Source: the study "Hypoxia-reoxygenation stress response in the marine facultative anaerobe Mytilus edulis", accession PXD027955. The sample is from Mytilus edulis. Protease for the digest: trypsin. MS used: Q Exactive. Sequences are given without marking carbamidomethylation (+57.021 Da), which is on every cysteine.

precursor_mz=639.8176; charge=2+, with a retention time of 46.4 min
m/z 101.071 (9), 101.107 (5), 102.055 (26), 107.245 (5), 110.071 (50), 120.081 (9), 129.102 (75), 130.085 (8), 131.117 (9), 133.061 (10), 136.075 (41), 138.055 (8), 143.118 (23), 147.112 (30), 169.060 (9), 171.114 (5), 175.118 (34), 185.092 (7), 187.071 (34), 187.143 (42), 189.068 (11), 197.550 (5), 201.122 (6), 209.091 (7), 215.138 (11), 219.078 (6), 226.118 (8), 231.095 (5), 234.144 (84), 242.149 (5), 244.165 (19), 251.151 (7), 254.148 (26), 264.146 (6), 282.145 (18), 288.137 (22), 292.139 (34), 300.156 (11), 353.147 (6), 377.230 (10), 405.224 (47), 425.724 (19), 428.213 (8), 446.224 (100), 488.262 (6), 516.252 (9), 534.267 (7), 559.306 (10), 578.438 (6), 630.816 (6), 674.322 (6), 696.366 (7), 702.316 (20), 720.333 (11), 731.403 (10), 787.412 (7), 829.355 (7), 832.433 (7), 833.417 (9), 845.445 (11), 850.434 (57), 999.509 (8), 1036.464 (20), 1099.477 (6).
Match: EGIEPGHIPDSK, probability 0.99
Calculated mass: 1277.6252 Da; Precursor mass error: -3.5 ppm; Intensity explained: 63%; Backbone bonds with an ion: 8 of 11; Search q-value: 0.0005; From protein: Sulfurtransferase (MEDL_7097, A0A8S3QBF6); Observed mass: 1277.621 Da; Order taken from the database: E1-G2, P5-G6, P9-D10
Fragment matches: 101.107 is imm K | 102.055 is a1 | 110.071 is imm H | 129.102 is y1-H2O | 130.085 is y1-NH3 | 143.118 is int(GI-CO) | 147.112 is y1 | 169.060 is b2-H2O | 171.114 is int(GI) | 187.071 is b2 | 234.144 is y2 | 251.151 is int(HI) | 282.145 is b3-H2O | 292.139 is int(PGH) | 300.156 is b3 | 405.224 is int(PGHI) | 425.724 is y8++ | 428.213 is y4-H2O | 446.224 is y4 | 559.306 is y5 | 630.816 is p-H2O++ | 696.366 is y6 | 702.316 is b7-H2O | 720.333 is b7 | 832.433 is y8-H2O | 833.417 is b8 | 850.434 is y8